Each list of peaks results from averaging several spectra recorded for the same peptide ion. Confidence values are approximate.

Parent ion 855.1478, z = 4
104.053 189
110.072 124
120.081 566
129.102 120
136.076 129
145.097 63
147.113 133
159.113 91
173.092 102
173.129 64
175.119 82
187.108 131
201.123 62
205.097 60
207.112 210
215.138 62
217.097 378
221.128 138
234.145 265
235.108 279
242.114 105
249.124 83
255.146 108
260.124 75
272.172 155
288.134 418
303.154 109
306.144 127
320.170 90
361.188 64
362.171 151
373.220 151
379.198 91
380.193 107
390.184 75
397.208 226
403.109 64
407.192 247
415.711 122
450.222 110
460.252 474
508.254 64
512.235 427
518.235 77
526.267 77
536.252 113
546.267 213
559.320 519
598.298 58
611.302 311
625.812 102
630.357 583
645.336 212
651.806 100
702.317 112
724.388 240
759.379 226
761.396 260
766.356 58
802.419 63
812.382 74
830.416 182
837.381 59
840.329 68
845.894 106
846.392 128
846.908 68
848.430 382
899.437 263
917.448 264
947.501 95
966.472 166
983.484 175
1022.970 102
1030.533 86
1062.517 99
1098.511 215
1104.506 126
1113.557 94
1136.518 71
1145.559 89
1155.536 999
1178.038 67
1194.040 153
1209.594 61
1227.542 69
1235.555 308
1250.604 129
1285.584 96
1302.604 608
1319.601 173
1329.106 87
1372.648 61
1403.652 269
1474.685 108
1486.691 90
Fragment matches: 104.05 is imm. M, 110.07 is imm. H, 120.08 is imm. F, 136.08 is imm. Y, 159.11 is int(VS-CO), 173.13 is int(SI-CO), 175.12 is y1, 187.11 is int(VS), 201.12 is int(SI), 255.15 is y2-NH3, 272.17 is y2, 320.17 is b2, 362.17 is int(FDV), 373.22 is y3, 380.19 is b6++, 403.11 is int(DGDD), 415.71 is b7++, 450.22 is b8-H2O++, 460.25 is y4, 546.27 is b4, 559.32 is y5, 630.36 is y6, 645.34 is b5, 759.38 is b6, 761.40 is y7, 766.36 is b14++, 802.42 is a7, 830.42 is b7, 848.43 is y8, 899.44 is b8-H2O, 917.45 is b8, 947.50 is y9, 1030.53 is b9, 1062.52 is y10, 1145.56 is b10, 1209.59 is y11, 1285.58 is b22++, 1329.11 is b23++, 1372.65 is y12
Best hit: RYPEVNASIDGDDVVYHN(+0.98)YFDVSMAVSTPR
Match confidence: 0.99
Modified residues: deamidation on N18
Calculated monoisotopic mass: 3416.5619 Da
Matched intensity: 42%
Taxon: Escherichia coli
Order taken from the database: R1-Y2, P3-E4, G11-V14, V15-N18

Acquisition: Taxon: Escherichia coli. Which fragmentation method? HCD.